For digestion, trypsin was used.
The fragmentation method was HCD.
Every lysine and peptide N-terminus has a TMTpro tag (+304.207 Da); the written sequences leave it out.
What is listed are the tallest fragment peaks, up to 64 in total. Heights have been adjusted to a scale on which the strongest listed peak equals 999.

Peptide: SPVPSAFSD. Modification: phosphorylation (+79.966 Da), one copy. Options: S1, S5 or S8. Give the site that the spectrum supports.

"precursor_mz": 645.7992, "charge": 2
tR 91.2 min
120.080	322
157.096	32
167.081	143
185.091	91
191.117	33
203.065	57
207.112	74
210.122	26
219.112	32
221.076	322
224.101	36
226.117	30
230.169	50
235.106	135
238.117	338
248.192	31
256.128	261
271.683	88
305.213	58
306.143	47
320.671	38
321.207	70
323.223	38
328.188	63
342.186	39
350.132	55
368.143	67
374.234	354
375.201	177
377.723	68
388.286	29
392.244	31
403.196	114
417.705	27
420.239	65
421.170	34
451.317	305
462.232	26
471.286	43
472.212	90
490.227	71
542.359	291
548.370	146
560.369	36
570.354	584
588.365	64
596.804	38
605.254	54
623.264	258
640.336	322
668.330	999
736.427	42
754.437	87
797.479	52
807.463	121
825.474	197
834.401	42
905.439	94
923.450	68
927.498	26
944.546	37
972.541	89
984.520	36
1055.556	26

S(ph)PVPSAFSD, with S1 as the site. What is seen for b_1 at 472.212, y_6 at 623.264 and b_3 at 668.330 fits S1 and does not fit S5. On the basis of y_2 at 221.076, y_6 at 623.264 and b_3 at 668.330, the site that fits is S1, not S8.

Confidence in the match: 99%
Ion assignments:
mz,ion
221.076,y_2
368.143,y_3
623.264,y_6
472.212,b_1
668.330,b_3
923.450,b_6
203.065,y_2-H2O
350.132,y_3-H2O
421.170,y_4-H2O
605.254,y_6-H2O
471.286,b_2-H3PO4
570.354,b_3-H3PO4
754.437,b_5-H3PO4
834.401,b_5-H2O
825.474,b_6-H3PO4
905.439,b_6-H2O
972.541,b_7-H3PO4
640.336,a_3
596.804,parent-H3PO4^2
157.096,int(PS-CO)
167.081,int(PS-H2O)
185.091,int(PS)
191.117,int(AF-CO)
207.112,int(FS-CO)
219.112,int(AF)
235.106,int(FS)
238.117,int(PSA-H2O)
256.128,int(PSA)
306.143,int(SAF)
403.196,int(PSAF)
490.227,int(PSAFS)
120.080,immonium F
305.213,tag ion